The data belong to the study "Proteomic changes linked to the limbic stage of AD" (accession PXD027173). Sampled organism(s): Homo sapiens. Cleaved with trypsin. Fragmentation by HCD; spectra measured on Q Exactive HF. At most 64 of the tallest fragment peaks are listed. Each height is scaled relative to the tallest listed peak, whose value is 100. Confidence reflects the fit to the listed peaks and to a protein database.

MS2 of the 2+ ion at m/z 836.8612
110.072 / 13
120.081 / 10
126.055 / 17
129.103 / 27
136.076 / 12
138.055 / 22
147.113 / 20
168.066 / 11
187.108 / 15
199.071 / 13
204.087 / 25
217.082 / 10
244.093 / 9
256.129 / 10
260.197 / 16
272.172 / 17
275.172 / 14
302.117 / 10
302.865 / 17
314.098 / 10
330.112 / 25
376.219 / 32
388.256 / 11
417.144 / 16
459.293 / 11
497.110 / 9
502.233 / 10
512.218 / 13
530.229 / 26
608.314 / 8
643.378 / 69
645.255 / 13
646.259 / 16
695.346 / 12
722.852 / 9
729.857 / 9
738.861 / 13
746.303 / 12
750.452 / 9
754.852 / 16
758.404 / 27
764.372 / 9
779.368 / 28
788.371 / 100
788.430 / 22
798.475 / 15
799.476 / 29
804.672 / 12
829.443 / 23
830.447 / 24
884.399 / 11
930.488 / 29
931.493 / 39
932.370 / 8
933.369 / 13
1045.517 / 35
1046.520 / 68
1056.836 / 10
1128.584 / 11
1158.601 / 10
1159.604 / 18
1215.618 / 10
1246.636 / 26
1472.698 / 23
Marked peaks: 643.378 y7; 1045.517 y11; 376.219 y4; 930.488 y10; 129.103 y1-18; 758.404 y8; 530.229 b5-98; 330.112 b3-98; 830.447 y9 iso1; 829.443 y9; 147.113 y1; 417.144 b4-98; 275.172 y3; 645.255 b6-98; 746.303 b7-98; 1158.601 y12; 497.110 b4-18; 932.370 b9-98
Ranking:
#1 MS(ph)ESLDTADPAVTGAK, medium
#2 MSES(ph)LDTADPAVTGAK, very low
Positional isomers that this scan does not fully resolve.
Observed mass: 1671.708 Da